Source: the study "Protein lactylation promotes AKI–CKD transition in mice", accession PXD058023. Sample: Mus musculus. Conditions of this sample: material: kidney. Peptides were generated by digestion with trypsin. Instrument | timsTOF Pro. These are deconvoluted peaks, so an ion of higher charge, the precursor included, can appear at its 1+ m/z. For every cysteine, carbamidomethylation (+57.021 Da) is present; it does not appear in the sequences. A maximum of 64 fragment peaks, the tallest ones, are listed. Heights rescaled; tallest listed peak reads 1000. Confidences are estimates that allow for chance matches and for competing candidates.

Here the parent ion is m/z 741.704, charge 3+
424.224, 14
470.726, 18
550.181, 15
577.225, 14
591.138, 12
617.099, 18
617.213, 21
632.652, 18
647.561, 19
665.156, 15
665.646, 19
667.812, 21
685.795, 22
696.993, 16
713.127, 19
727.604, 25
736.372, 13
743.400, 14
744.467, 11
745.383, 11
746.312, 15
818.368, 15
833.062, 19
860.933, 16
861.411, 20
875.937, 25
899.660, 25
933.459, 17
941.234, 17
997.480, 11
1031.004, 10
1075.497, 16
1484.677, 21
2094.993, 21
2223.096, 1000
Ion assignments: 818.368 -> y6, 875.937 -> y13++, 933.459 -> y14++ +D, 997.480 -> y15++ +Q, 2094.993 -> y16 +T, 2223.096 -> precursor
Suggested sequence: KTQDQISNIK(+86.04)YHEEFEK (0.30)
Neutral mass: 2222.090 Da